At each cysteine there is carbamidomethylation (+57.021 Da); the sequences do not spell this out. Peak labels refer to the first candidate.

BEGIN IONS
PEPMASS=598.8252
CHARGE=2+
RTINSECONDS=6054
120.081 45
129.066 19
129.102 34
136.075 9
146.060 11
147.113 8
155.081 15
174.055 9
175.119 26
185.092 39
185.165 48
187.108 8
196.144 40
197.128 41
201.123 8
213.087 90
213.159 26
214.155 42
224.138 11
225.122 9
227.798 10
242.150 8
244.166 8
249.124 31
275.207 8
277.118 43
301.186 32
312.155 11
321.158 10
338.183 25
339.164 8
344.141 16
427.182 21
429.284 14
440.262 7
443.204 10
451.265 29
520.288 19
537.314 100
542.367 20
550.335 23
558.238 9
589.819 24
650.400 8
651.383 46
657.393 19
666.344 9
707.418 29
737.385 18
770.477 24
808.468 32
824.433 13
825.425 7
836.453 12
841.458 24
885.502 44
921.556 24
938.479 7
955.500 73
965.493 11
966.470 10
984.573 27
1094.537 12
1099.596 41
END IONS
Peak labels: y1+ +K = 147.113, y2+ +P = 244.166, y3+ +G = 301.186, y4+ +K = 429.284, y5+ +L = 542.367, y6+ +D = 657.393, y7+ +L = 770.477, y8+ +D = 885.502, y9+ +V = 984.573, y10+ +D = 1099.596, b2+ +PD = 213.087, b3+ +V = 312.155, b4+ +D = 427.182, y1-H2O+ = 129.102, a2+ = 185.092, precursor-H2O++ = 589.819
Top hit: PDVDLDLKGPK (99%)
Modified residues: none; Formula: C53H89N13O18; Matched intensity: 30%; Bond coverage: 10 of 10; Protein: AHNAK nucleoprotein (Ahnak, E9Q616); Residues: 1069-1079; Neutral mass: 1195.636 Da; Termini: one end was not made by the enzyme

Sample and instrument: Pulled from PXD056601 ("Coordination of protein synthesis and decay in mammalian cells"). In terms of species, the sample is from Mus musculus. The proteins had been digested by trypsin. Which instrument and fragmentation? Orbitrap Exploris 480 and HCD.